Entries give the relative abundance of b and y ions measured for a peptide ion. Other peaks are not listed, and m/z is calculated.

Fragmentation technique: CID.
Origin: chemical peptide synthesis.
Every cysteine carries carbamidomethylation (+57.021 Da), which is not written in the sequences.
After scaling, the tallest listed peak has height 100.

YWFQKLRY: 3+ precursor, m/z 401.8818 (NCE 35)
182.081	2	y1
226.137	1	y3 2+
290.184	4	y4 2+
338.182	3	y2
350.150	22	b2
354.214	2	y5 2+
427.748	100	y6 2+
451.266	8	y3
497.218	2	b3
511.782	8	b7 2+
520.787	65	y7 2+
579.361	5	y4

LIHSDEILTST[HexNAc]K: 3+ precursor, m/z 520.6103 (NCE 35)
227.175	2	b2
320.163	6	y4 2+
348.172	2	b6 2+
364.234	4	b3
376.705	39	y5 2+
404.714	39	b7 2+
433.247	5	y6 2+
451.240	3	y2
461.256	100	b8 2+
511.779	70	b9 2+
538.272	28	y3
555.282	2	y8 2+
566.293	7	b5
598.798	4	y9 2+
639.320	66	y4
667.328	8	y10 2+
695.336	16	b6
752.404	32	y5
808.420	35	b7
921.504	6	b8
1022.552	2	b9

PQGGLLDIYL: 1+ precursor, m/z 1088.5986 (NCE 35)
340.162	36	b4
408.249	15	y3
453.246	100	b5
566.330	16	b6
636.360	5	y5
681.357	27	b7
749.444	9	y6
794.441	80	b8
957.504	4	b9

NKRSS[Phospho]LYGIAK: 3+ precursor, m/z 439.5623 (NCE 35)
147.113	24	y1
200.127	12	b3 2+
218.150	12	y2
243.145	29	b2
276.163	12	y5 2+
327.142	12	b5 2+
331.234	12	y3
332.705	6	y6 2+
383.684	18	b6 2+
388.255	100	y4
399.246	18	b3
416.204	71	y7 2+
459.720	6	y8 2+
486.278	6	b4
493.726	18	b8 2+
537.771	76	y9 2+
550.268	35	b9 2+
551.319	47	y5
585.787	35	b10 2+
601.818	29	y10 2+
664.403	18	y6